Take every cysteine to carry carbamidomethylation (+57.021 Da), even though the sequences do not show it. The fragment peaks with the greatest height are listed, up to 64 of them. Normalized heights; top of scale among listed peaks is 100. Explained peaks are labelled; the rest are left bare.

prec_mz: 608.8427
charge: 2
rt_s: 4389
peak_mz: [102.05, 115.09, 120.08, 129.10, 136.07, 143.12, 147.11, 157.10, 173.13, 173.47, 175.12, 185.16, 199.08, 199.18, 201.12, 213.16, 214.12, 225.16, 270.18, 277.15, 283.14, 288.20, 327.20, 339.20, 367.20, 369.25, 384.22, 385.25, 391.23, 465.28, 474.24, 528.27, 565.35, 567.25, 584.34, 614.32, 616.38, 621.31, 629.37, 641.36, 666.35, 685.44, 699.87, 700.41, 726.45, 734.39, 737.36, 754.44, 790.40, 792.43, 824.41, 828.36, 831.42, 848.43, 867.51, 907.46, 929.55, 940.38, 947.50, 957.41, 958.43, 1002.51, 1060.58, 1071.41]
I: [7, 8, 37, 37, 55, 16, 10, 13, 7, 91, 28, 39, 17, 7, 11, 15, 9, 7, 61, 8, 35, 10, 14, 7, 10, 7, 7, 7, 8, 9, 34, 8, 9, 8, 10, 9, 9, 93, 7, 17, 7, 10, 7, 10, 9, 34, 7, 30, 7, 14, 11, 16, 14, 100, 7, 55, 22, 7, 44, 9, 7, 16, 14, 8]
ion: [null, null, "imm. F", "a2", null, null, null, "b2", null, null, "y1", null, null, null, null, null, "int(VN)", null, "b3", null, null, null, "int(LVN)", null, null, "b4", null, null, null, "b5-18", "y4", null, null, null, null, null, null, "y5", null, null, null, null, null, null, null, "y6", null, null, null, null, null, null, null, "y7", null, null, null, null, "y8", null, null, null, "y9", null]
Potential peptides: {"GVLVNIFGQNR": "very high"}
Modified residues: none; Molecular formula: C54H89N17O15; Monoisotopic mass: 1215.6724 Da; Precursor error: -1.3 ppm; Explained intensity: 42%; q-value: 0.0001; Protein: Mitochondrial amidoxime-reducing component 1 (H4Q32_011302, A0ABQ8LVW5); Residues: 5-15; Organism: Labeo rohita; Observed mass: 1215.671 Da
Likely also present: LVGNMAMLPLR/2 at m/z 607.84, with 213.16 b2, 288.20 y2, 384.22 b4, 385.25 y3, 629.37 y5, 700.41 y6, 1002.51 y9

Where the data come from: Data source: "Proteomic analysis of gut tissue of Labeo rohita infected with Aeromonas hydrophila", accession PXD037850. organism=Labeo rohita. Conditions of this sample: material: intestine tissue; treatment: vehicle (PBS injection); time: 48 hours post infection. enzyme=trypsin. Instrument: Orbitrap Fusion, HCD.